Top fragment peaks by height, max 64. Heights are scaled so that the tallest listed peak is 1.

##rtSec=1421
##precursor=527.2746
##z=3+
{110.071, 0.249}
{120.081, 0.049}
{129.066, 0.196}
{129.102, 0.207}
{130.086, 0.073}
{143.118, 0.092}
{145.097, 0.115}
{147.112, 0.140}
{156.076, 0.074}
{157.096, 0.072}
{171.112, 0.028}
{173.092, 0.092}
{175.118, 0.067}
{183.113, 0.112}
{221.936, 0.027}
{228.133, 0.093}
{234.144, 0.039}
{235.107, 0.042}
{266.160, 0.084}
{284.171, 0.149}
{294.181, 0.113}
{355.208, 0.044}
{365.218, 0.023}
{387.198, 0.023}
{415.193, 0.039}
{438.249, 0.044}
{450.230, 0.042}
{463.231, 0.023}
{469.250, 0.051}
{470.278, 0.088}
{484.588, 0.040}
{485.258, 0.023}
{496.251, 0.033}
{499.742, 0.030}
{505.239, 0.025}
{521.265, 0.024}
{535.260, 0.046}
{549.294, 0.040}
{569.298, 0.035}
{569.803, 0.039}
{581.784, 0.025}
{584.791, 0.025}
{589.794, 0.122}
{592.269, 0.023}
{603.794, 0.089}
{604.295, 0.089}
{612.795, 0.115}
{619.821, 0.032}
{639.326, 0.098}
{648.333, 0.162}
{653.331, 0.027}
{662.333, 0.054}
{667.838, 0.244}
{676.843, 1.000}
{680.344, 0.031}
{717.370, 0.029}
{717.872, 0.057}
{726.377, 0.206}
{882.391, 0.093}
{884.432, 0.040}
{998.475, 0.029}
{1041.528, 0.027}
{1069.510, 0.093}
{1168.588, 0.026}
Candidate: GAVGGTFDRLHNAHK
Probability correct: 99%
Monoisotopic mass: 1578.8015 Da
Mass error: +0.3 ppm
Backbone bonds with an ion: 10 of 14
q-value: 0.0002
Source protein: Bifunctional coenzyme A synthase (COASY, Q13057)
Position in protein: 194-208
Neutral mass: 1578.802 Da
Peak identities: immonium H = 110.07, immonium F = 120.08, b2 = 129.07, y1-H2O = 129.10, y1-NH3 = 130.09, AV-CO internal = 143.12, y1 = 147.11, VG internal = 157.10, AV internal = 171.11, b3 = 228.13, y2-H2O = 266.16, y2 = 284.17, y3 = 355.21, y7++ = 438.25, y4 = 469.25, y13+++ = 484.59, p-H2O+++ = 521.27, y9++ = 569.30, y9++ isotope = 569.80, b12-H2O++ = 604.30, y10++ = 619.82, y11-H2O++ = 639.33, y11++ = 648.33, y12-H2O++ = 667.84, y12++ = 676.84, y13-H2O++ = 717.37, y13++ = 726.38

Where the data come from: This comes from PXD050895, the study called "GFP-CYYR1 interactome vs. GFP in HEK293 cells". This one is from Homo sapiens. Sample conditions: strain: HEK293; material: cell lysate; extract: GFP-Trap affinity pull-down. Peptides were generated by digestion with trypsin. MS/MS on Q Exactive HF-X, fragmentation by HCD.